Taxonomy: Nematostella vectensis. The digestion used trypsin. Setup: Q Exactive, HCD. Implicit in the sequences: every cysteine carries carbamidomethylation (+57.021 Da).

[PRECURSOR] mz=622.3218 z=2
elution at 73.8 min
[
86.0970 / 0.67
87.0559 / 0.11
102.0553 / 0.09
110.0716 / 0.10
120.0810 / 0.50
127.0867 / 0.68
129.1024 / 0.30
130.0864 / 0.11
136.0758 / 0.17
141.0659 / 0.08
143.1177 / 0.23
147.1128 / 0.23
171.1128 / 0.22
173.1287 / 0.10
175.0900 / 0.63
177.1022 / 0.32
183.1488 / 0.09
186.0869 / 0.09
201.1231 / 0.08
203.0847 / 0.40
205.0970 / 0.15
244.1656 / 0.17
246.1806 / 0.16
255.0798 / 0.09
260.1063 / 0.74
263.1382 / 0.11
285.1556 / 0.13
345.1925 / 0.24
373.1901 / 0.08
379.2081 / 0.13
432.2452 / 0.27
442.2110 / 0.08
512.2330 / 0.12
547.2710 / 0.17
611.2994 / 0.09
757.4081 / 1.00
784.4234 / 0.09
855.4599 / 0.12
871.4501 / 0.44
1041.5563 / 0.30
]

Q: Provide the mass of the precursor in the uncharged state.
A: By the relation M = (m/z − 1.00728) × 2, M is 1242.629 Da.

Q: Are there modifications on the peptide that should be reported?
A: No.

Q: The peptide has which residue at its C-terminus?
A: That is lysine (K).

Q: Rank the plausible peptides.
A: AMGLNPIDGEVK
Confidence in the match: confident

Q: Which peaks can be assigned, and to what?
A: 757.4081 y7 | 260.1063 b3 | 86.0970 Imm-L/I | 175.0900 a2 | 871.4501 y8 | 203.0847 b2 | 129.1024 y1-H2O | 1041.5563 y10 | 432.2452 y4 | 345.1925 a4 | 143.1177 internal GL-CO | 147.1128 y1 | 171.1128 internal GL | 547.2710 y5 | 246.1806 y2 | 379.2081 y7++ | 285.1556 internal GLN | 512.2330 internal PIDGE | 130.0864 y1-NH3 | 87.0559 Imm-N | 102.0553 Imm-E | 611.2994 internal PIDGEV | 373.1901 b4

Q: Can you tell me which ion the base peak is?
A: The signal at m/z 757.4081 is annotated y7: the last 7 residues (PIDGEVK), charge 1+.

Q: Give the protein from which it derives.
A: EF-hand domain-containing protein (NEMVEDRAFT_v1g160634, A7RMQ2), residues 37 to 48.

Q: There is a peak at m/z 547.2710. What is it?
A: The peak at m/z 547.2710 is y5: the last 5 residues (DGEVK), charge 1+.